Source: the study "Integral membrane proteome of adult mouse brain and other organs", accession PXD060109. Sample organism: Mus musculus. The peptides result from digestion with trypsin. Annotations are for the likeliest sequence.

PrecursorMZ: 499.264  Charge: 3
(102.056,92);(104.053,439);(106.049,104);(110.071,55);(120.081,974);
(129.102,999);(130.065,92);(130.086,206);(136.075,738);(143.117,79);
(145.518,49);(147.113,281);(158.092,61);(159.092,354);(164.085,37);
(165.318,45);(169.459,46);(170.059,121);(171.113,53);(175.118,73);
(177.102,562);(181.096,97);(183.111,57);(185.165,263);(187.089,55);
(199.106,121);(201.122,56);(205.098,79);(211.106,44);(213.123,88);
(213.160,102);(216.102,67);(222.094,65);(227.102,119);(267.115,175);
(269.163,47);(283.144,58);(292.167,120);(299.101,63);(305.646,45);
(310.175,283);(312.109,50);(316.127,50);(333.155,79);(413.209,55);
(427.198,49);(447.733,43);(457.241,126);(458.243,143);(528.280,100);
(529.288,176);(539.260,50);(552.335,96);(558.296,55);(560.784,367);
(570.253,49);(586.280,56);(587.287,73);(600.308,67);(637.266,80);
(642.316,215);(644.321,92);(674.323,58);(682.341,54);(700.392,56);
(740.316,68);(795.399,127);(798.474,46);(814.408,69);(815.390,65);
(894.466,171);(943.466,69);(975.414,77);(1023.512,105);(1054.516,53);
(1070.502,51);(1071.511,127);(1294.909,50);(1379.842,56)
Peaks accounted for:
| m/z | ion |
|---|---|
| 175.12 | y1 +R |
| 269.16 | y4^2 +SKF |
| 795.40 | y6 +EE |
| 894.47 | y7 +V |
| 447.73 | y7^2 |
| 1023.51 | y8 +E |
| 560.78 | y9^2 +P |
| 642.32 | y10^2 +Y |
| 213.16 | b2 +LV |
| 158.09 | y1-17 |
| 185.17 | a2 |
| 102.06 | imm E |
| 120.08 | imm F |
| 136.08 | imm Y |
Best match: LVYPEVEESKFR
Certainty: 0.99
Modified residues: none
Chemical formula: C69H106N16O21
Calculated mass: 1494.7718 Da
Share of listed intensity explained: 31%
Bond coverage: 7 of 11
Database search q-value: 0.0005
Organism: Mus musculus
Residues whose order the peaks leave open: L1-V2, S9-F11